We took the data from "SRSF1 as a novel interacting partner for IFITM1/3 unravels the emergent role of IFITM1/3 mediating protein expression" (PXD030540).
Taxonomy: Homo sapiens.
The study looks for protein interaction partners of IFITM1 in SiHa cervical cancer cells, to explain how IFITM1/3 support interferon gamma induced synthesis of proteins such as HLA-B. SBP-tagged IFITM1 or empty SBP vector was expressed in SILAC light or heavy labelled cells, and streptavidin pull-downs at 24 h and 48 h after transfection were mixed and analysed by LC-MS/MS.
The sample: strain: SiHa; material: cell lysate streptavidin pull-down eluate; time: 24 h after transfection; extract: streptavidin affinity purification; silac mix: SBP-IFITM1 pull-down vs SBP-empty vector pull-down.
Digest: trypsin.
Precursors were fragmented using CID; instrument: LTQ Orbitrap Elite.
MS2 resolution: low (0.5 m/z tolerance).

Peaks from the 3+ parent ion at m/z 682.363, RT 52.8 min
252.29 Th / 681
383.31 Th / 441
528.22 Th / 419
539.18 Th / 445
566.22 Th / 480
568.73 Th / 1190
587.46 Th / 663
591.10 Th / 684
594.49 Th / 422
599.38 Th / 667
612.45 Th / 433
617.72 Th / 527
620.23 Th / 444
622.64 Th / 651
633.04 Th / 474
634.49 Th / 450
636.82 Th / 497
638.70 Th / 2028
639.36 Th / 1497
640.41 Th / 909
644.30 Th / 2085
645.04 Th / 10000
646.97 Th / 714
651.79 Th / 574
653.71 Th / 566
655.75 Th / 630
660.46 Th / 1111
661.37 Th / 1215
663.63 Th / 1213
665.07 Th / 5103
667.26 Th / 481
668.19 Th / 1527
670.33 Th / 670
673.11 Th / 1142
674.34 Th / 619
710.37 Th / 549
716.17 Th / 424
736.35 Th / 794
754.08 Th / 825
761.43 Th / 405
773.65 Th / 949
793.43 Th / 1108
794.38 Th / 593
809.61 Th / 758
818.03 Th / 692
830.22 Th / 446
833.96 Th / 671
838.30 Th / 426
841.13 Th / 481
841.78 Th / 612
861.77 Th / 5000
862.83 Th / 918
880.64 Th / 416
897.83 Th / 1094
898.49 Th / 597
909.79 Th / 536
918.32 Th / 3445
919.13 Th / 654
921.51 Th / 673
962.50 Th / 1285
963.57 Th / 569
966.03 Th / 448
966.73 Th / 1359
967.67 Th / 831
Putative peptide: IPLSQEEITLQGHAFEAR(+6.02)
Certainty: 0.99
Chemical formula: C84[13C]6H143N25O29
Bonds covered: 12 of 17
Source protein: Methylcrotonoyl-CoA carboxylase subunit alpha, mitochondrial (MCCC1, Q96RQ3)
Position in protein: 368-385
Organism: Homo sapiens
Order taken from the database: E7-L10, F15-E16, A17-R18
Ion assignments: y_2 252.29 | y_4 528.22 | b_5 539.18 | y_10(2+) or y_15-H2O(3+) 568.73 | y_5 599.38 | y_17(3+) 645.04 | b_6 668.19 | y_6 736.35 | y_13(2+) 754.08 | y_7 793.43 | y_7 iso1 794.38 | y_14(2+) 818.03 | y_15(2+) 861.77 | b_16(2+) 897.83 | y_16(2+) 918.32 | y_8 921.51 | y_17(2+) 966.73